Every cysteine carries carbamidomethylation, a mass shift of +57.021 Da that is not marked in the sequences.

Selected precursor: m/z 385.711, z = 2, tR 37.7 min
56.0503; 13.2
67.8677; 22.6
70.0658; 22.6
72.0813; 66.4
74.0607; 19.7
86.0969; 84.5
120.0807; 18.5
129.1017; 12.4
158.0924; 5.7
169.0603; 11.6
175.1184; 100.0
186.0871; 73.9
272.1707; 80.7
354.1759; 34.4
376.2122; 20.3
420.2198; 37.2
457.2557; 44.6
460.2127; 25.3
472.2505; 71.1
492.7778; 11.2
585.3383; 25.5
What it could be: {"ANIAEPR": "95%"}
PTMs: none; Formula: C32H55N11O11; Matched intensity: 59%; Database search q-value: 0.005; Source protein: Peptidase (ydcP, Q88H64); Organism: Pseudomonas putida; Observed mass: 769.407 Da
Peak assignments: 70.0658: immonium P; 86.0969: immonium L/I; 158.0924: a2; 169.0603: b2-NH3; 175.1184: y1; 186.0871: b2; 272.1707: y2; 472.2505: y4; 585.3383: y5

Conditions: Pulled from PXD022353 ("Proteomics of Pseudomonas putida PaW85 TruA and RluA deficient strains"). Sampled organism(s): Pseudomonas putida KT2440. The sample: strain: PaW85 (KT2440 isogenic); material: whole cells; genotype: truA deletion; medium: M9 glucose + casamino acids; time: mid-log phase. The protein sample was treated with trypsin for digestion. What were the spectra measured on? LTQ Orbitrap XL.